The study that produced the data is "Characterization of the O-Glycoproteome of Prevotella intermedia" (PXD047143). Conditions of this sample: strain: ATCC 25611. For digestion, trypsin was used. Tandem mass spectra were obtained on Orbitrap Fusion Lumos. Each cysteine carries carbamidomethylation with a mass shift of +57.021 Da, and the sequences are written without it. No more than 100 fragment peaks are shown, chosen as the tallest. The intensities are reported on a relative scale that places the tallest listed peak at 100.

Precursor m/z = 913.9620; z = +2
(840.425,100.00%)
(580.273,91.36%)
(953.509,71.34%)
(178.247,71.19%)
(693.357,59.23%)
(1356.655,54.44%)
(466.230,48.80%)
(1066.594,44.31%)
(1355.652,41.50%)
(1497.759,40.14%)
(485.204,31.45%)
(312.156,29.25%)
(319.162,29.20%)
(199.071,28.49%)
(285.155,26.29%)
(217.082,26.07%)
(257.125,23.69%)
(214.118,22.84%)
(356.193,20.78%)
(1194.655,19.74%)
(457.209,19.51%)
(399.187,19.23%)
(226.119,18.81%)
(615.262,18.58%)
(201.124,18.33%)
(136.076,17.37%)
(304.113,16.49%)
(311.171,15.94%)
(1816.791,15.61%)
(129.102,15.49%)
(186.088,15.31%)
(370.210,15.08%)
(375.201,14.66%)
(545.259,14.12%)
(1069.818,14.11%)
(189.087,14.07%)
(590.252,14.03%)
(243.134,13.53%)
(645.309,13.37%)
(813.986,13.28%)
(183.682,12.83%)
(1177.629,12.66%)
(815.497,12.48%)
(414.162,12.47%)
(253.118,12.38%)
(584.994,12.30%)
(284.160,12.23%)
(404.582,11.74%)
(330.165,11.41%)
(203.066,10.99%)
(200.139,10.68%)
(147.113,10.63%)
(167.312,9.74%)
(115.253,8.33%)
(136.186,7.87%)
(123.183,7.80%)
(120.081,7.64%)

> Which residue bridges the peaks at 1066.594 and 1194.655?
Delta = 128.061; match: glutamine (Q) (residue mass 128.059).

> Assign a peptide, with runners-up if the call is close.
1. ESISDTQLLFINFGDK (prob. 99%)

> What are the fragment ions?
120.081 imm F
129.102 y1-18
147.113 y1
189.087 a2
199.071 b2-18
201.124 int SI
203.066 int SD
217.082 b2
304.113 int SDT
312.156 b3-18
319.162 y3
330.165 b3
375.201 int FIN
399.187 b4-18
466.230 y4
580.273 y5
615.262 b6-18
693.357 y6
840.425 y7
953.509 y8
1066.594 y9
1177.629 y10-17
1194.655 y10
1497.759 y13

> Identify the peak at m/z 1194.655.
What appears at m/z 1194.655 is y10, namely the last 10 residues (QLLFINFGDK), charge 1+.

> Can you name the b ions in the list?
b2 and b3.